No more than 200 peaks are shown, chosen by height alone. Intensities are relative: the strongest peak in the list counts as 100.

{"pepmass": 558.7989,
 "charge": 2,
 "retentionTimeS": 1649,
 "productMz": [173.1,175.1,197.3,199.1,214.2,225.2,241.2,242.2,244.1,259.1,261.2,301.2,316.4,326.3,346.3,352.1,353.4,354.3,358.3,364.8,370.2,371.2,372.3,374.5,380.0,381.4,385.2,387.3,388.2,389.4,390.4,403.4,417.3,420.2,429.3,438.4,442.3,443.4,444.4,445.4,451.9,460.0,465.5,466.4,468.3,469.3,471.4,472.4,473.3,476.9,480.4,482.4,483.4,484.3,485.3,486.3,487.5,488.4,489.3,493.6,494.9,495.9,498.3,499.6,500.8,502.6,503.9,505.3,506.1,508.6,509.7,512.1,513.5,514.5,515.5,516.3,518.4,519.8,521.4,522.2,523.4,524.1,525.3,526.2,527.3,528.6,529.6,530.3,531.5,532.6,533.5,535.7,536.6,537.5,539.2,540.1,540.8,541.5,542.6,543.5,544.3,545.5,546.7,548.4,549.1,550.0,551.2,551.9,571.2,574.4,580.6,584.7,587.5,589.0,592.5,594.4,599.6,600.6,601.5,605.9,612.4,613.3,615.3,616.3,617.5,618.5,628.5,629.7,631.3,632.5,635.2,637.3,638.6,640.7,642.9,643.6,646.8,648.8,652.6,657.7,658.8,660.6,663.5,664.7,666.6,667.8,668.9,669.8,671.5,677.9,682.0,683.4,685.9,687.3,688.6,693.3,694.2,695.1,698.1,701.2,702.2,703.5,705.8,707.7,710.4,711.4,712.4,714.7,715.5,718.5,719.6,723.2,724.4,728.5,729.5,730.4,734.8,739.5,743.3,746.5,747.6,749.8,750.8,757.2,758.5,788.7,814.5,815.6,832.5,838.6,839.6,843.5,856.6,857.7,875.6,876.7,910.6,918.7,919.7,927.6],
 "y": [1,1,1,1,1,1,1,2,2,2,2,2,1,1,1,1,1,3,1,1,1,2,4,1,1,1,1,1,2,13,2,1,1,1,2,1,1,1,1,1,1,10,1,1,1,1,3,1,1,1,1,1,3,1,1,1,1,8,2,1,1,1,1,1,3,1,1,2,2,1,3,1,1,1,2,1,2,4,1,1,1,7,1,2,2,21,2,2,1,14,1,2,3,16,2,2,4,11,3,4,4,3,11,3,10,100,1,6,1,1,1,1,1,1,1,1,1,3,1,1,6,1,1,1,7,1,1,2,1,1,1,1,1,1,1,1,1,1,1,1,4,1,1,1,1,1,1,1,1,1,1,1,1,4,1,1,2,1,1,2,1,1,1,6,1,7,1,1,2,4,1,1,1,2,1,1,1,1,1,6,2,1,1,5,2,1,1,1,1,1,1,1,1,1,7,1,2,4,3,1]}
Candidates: unassigned
Observed mass: 1115.583 Da

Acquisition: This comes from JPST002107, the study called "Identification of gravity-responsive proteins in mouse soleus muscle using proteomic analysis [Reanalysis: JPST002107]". The sample material stems from Mus musculus. enzyme=trypsin. Data were collected with CID fragmentation on LTQ Orbitrap Elite. Low-resolution MS/MS; allow 0.5 m/z on fragment masses.